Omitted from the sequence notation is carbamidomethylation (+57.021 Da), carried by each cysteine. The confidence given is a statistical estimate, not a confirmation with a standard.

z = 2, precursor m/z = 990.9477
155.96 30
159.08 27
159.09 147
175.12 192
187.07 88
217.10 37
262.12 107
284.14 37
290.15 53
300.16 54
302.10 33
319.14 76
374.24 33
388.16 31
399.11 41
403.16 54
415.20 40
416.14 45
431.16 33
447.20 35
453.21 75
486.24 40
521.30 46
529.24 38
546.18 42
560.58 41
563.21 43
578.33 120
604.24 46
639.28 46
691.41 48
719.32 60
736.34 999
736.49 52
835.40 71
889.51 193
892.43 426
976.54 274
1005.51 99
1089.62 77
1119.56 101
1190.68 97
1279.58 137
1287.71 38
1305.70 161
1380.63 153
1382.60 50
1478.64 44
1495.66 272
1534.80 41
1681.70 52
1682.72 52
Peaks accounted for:
ion	m/z
y(1)	175.12
y(2)	290.15
y(3)	453.21
y(4)	639.28
y(5)	736.34
y(6)	835.40
y(7)	892.43
y(8)	1005.51
y(9)	1119.56
y(10)	1279.58
y(11)	1380.63
y(12)	1495.66
b(2)	187.07
b(3)	300.16
b(4)	486.24
y(5)-NH3	719.32
y(12)-NH3	1478.64
a(2)	159.08
PW internal	284.14
CNI internal	388.16
WDT internal	403.16
LWD internal	415.20
PWY internal	447.20
imm(W)	159.09
Call: GELWDTCNIGVPWYDR
How sure: confident
Modified residues: only the fixed ones
Elemental formula: C89H125N23O27S
Monoisotopic mass: 1979.8836 Da
Precursor error: -1.4 ppm
Intensity explained: 63%
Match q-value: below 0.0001
Protein: Glycogen [starch] synthase, muscle (GYS1, P13807)
Position in protein: 131-146
Order not fixed by the main ion series: G1-E2
Further peaks fit a co-eluting peptide: FNGEDIDTISPTLGFNIK (2+), giving b(2) 262.12, b(3) 319.14, b(5) 563.21, y(5) 578.33, y(6) 691.41, y(8) 889.51, y(9) 976.54, y(10) 1089.62, y(11) 1190.68, y(12) 1305.70

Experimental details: The sample analysed here came from Homo sapiens. Recorded for this sample: material: retinal pigment epithelium, organelle-enriched fraction; clinical group: early AMD (Minnesota Grading System stage 2). Digestion protease: trypsin. The instrument in this experiment was Orbitrap Fusion Lumos.